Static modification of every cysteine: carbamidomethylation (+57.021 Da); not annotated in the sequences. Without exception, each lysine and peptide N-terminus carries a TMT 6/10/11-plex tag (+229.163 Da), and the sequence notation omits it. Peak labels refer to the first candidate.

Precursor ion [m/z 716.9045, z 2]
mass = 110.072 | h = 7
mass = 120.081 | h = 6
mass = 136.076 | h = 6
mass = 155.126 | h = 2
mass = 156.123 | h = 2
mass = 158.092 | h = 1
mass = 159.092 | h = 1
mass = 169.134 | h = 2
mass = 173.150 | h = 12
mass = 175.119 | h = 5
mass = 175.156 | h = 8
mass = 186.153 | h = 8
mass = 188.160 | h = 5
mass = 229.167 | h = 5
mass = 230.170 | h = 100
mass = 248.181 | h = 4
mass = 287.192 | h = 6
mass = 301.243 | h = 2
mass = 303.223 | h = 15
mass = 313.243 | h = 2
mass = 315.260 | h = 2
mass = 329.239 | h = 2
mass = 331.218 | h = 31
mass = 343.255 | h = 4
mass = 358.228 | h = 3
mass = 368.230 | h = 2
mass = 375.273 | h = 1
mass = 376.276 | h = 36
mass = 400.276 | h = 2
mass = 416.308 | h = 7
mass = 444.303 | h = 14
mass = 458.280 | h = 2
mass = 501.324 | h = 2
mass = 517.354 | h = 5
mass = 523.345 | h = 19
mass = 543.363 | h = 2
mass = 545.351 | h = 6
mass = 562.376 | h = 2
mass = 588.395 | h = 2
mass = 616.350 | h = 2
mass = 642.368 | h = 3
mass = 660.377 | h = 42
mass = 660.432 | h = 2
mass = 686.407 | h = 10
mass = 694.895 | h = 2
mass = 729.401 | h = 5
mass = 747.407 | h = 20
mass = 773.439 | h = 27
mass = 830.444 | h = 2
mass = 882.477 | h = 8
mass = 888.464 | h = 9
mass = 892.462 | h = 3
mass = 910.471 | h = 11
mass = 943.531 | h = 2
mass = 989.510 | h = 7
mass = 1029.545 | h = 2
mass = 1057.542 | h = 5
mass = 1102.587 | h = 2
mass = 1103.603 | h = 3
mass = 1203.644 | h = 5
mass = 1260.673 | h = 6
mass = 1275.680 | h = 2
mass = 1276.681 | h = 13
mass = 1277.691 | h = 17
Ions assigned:
y1 +K: 376.276
y2 +F: 523.345
y3 +Y: 686.407
y4 +S: 773.439
y5 +D: 888.464
y6 +T: 989.510
y7 +L: 1102.587
b1 +T: 331.218
b2 +L: 444.303
b3 +T: 545.351
b4 +D: 660.377
b5 +S: 747.407
b6 +Y: 910.471
b7 +F: 1057.542
b4-18: 642.368
b5-18: 729.401
b6-18: 892.462
a1: 303.223
a2: 416.308
a3: 517.354
a6: 882.477
a7: 1029.545
immonium F: 120.081
immonium Y: 136.076
intact tag: 230.170
Possible sequences:
1. TLTDSYFK - 99%
Modified residues: only the fixed ones
Monoisotopic mass: 1431.8015 Da
Share of listed intensity explained: 72%
Bonds covered: 7 of 7
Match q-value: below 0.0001
Protein's organism: Danio rerio
Measured neutral mass: 1431.794 Da
Residues whose order the peaks leave open: none

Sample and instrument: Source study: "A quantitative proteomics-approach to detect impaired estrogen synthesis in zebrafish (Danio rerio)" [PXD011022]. The sample derives from Danio rerio. Conditions of this sample: material: testis; time: 21 days exposure. Enzyme used for proteolysis: trypsin. The measurements were made on Q Exactive.